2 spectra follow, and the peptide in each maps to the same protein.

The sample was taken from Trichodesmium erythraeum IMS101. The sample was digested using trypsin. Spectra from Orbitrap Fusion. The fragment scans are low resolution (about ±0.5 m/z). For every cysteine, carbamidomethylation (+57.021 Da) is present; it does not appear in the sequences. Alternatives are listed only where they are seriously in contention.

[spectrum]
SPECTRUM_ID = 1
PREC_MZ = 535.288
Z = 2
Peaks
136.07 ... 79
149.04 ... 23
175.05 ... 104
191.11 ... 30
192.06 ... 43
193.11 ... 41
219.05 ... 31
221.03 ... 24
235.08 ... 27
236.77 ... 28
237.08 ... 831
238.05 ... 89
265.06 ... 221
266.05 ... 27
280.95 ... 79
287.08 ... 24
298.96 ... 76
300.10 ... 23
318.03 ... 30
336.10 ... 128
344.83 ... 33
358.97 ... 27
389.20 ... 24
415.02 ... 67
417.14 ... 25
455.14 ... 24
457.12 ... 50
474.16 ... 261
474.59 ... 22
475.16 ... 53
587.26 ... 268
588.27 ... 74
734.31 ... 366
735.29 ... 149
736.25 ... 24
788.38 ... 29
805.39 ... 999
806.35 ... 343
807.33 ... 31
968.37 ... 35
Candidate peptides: {"TYAFIGLER": 0.99}
Peak identities: 805.39 (y7) | 237.08 (a2) | 734.31 (y6) | 806.35 (y7 13C) | 587.26 (y5) | 474.16 (y4) | 265.06 (b2) | 735.29 (y6 13C) | 336.10 (b3) | 175.05 (y1) | 136.07 (imm. Y) | 588.27 (y5 13C) | 457.12 (y4-NH3) | 968.37 (y8) | 318.03 (b3-H2O) | 788.38 (y7-NH3) | 417.14 (y3) | 455.14 (a4) | 287.08 (y2-NH3)

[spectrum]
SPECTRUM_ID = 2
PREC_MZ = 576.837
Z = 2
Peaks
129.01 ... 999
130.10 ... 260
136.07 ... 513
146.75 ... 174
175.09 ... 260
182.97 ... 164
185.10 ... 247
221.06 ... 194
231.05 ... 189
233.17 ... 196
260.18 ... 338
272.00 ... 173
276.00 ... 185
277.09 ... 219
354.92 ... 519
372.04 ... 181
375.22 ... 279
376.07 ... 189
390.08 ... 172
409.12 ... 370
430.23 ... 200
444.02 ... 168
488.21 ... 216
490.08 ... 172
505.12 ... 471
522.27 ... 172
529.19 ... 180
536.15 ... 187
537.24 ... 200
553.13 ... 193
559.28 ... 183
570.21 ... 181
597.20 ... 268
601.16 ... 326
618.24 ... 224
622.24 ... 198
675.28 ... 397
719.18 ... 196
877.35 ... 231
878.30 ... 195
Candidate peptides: {"KFIFEIDLK": 0.99}
Peak identities: 129.01 (y1-H2O) | 260.18 (y2) | 375.22 (y3) | 877.35 (y7) | 488.21 (y4) | 536.15 (b4) | 276.00 (b2) | 372.04 (b3-NH3)

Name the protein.
Hemolysin-type calcium-binding region (Tery_3467, Q10YW6).

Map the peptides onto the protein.
KFIFEIDLK (567-575), TYAFIGLER (853-861).

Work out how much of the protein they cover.
Sequence coverage is 2% (18 of 1175 residues).